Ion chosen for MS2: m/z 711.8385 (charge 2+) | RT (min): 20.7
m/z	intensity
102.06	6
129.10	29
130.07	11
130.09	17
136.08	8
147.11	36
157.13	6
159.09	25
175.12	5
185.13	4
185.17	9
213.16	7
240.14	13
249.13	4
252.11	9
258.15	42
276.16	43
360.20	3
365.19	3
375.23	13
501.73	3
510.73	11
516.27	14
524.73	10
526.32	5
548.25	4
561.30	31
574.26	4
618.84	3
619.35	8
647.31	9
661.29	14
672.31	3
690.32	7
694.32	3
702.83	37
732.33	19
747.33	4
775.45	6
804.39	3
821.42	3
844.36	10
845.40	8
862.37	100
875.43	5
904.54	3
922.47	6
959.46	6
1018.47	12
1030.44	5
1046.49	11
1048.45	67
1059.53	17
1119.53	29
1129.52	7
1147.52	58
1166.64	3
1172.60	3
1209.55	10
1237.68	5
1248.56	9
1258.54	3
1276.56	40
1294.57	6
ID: EFDRAAGDWVEK
Assignment confidence: very high
Elemental formula: C63H91N17O21
Mass error: +3.4 ppm
Intensity explained: 73%
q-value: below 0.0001
Protein's organism: Nitratidesulfovibrio vulgaris
Peak annotations:
102.06 a1
129.10 y1-18
130.09 y1-17
147.11 y1
159.09 imm W
249.13 a2
258.15 y2-18
276.16 y2
375.23 y3
516.27 y9^2+
524.73 b9^2+
548.25 b4
561.30 y4
574.26 b10^2+
647.31 y11^2+
672.31 b6-18
690.32 b6
702.83 prec-18^2+
804.39 y7
844.36 b8-18
862.37 b8
875.43 y8
1030.44 b9-18
1048.45 b9
1119.53 a10
1129.52 b10-18
1147.52 b10
1248.56 a11
1258.54 b11-18
1276.56 b11

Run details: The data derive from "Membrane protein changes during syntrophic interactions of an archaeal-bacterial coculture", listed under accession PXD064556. The study's record names Nitratidesulfovibrio vulgaris str. Hildenborough and Methanococcus maripaludis S2. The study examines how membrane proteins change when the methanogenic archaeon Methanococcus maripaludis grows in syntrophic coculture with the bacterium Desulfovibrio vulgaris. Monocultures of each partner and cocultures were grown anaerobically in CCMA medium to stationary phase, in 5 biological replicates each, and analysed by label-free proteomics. Sample details: material: whole cells; medium: CCMA medium, anaerobic, 37 °C; time: stationary phase. Peptides were produced with trypsin as the protease. Measured on Orbitrap Exploris 480 (HCD).